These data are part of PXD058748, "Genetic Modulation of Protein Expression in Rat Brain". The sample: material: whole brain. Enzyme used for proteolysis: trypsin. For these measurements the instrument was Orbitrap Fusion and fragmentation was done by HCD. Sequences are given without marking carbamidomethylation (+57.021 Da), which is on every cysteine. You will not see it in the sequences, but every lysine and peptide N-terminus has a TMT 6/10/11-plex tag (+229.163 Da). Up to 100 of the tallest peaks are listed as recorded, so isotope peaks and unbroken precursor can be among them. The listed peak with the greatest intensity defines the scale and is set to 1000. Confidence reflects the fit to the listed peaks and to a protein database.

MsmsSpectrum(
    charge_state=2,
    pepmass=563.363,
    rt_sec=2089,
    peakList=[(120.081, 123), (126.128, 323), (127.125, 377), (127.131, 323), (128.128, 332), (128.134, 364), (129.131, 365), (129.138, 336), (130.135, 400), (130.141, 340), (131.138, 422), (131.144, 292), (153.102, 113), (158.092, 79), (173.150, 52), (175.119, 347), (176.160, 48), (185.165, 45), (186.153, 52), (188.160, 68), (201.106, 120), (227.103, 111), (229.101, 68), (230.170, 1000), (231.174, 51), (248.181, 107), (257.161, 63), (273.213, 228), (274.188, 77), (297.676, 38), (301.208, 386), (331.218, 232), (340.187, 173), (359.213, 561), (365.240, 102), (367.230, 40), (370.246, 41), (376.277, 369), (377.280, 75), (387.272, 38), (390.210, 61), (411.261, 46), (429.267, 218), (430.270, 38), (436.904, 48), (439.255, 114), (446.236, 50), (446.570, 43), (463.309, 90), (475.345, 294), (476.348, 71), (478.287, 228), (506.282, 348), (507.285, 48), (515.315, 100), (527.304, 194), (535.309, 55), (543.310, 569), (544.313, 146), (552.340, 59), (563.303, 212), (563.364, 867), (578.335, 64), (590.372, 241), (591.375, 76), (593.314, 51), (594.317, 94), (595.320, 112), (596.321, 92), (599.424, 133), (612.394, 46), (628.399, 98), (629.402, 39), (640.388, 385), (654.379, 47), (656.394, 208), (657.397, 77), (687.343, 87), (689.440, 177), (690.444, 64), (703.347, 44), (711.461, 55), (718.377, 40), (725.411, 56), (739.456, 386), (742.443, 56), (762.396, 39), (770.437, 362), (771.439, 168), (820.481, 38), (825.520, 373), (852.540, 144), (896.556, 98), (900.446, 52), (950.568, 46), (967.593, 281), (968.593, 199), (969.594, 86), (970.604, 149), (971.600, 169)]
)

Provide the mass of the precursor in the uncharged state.
A neutral mass of 1124.711 Da follows from (m/z − 1.00728) × 2.

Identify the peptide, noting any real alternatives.
APELVLVR
Est. probability: 99%

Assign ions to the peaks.
mz,ion
175.119,y1
274.188,y2
387.272,y3
599.424,y5
825.520,y7
301.208,b1
527.304,b3
640.388,b4
739.456,b5
852.540,b6
158.092,y1-NH3
257.161,y2-NH3
370.246,y3-NH3
273.213,a1
612.394,a4
711.461,a5
563.364,precursor++
340.187,int(PEL)
439.255,int(PELV)
552.340,int(PELVL)
230.170,intact tag
126.128,reporter ion
127.125,reporter ion
127.131,reporter ion
128.128,reporter ion
128.134,reporter ion
129.131,reporter ion
129.138,reporter ion
130.135,reporter ion
130.141,reporter ion
131.138,reporter ion
131.144,reporter ion
231.174,intact tag isotope